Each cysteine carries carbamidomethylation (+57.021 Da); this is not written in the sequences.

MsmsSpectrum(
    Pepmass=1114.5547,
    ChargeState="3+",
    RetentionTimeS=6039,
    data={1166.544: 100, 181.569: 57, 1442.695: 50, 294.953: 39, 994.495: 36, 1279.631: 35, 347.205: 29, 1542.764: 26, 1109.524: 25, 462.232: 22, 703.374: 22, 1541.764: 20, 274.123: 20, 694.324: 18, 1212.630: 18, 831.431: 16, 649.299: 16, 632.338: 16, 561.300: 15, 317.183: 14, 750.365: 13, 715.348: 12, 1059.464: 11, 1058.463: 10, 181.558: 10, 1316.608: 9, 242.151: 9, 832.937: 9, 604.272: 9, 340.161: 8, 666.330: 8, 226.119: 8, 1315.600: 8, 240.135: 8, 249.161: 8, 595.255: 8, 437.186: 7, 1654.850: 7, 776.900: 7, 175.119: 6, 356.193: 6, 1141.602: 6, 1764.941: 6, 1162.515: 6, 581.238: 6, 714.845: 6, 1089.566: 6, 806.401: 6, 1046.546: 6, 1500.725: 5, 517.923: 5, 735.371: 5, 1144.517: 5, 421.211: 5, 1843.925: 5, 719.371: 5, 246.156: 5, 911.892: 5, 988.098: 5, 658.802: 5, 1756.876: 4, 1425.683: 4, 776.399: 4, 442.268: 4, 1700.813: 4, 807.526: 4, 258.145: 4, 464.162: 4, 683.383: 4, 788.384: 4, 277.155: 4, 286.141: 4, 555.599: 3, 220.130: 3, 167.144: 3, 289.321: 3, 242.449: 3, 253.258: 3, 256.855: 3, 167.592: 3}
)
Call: LCYSAVSNYSK[Acetyl]LASTLVYLGDYQAAVDTAR
Match probability: 99%
Mods: acetylation on K11; Formula: C148H229N37O49S; Calculated mass: 3340.6286 Da; Precursor error: +4.1 ppm; Bond coverage: 23 of 29; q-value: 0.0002; Source protein: Clathrin heavy chain (CHC1, P22137); Location: 1222-1251
Fragment matches:
m/z 175.119: y1
m/z 240.135: internal SK[Acetyl]-H2O
m/z 242.151: internal AAV
m/z 246.156: y2
m/z 249.161: internal YL-CO
m/z 258.145: internal SK[Acetyl]
m/z 274.123: b2
m/z 277.155: internal YL
m/z 286.141: internal LGD
m/z 347.205: y3
m/z 421.211: internal YSK[Acetyl]
m/z 437.186: b3
m/z 442.268: internal SK[Acetyl]LA
m/z 462.232: y4
m/z 561.300: y5
m/z 595.255: b5
m/z 632.338: y6
m/z 649.299: b11-H2O^2+
m/z 666.330: a6
m/z 694.324: b6
m/z 703.374: y7
m/z 714.845: b12^2+
m/z 750.365: b13^2+
m/z 831.431: y8
m/z 994.495: y9
m/z 1058.463: b9
m/z 1059.464: b9 isotope
m/z 1109.524: y10
m/z 1166.544: y11
m/z 1279.631: y12
m/z 1315.600: b11
m/z 1316.608: b11 isotope
m/z 1442.695: y13
m/z 1541.764: y14
m/z 1542.764: y14 isotope
m/z 1654.850: y15

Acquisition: The sample derives from Saccharomyces cerevisiae. The sample: material: cells; medium: medium lacking leucine and uracil. Digestion was done with trypsin. How were the spectra acquired? On Orbitrap Eclipse, using HCD.